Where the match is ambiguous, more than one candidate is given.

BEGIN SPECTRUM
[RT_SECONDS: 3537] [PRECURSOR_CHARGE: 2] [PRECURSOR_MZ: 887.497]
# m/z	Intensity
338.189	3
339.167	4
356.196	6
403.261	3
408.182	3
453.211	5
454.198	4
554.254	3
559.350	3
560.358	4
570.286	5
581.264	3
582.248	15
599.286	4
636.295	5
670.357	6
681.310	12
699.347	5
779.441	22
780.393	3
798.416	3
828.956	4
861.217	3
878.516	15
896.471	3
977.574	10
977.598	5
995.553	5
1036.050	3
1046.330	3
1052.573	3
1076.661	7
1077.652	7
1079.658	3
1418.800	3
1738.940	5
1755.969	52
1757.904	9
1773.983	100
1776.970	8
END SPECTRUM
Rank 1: QNLNEVVVVGYGVQKK - 0.99
Modifications: none
Elemental formula: C79H132N22O24
Explained intensity: 61%
Bond coverage: 9 of 15
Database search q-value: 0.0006
Protein: TonB-linked outer membrane protein, SusC/RagA family (SAMN05444388_101374, A0A1M5GE35)
Stretches of unproven order: Q1-L3, N4-E5, G12-V13, Q14-K16
Labelled peaks: 1773.983 = p, 779.441 = y7, 582.248 = b5-NH3, 878.516 = y8, 681.310 = b6-NH3, 977.574 = y9, 1076.661 = y10, 356.196 = b3, 453.211 = b4-NH3, 995.553 = b9, 339.167 = b3-NH3, 599.286 = b5, 1052.573 = b10, 896.471 = b8, 1418.800 = y13, 559.350 = y5, 403.261 = y3, 780.393 = b7-NH3, 581.264 = b5-H2O

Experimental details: organism=Flavobacterium johnsoniae. The sample: medium: CYE medium. Digestion enzyme: trypsin. Data acquired on timsTOF Pro.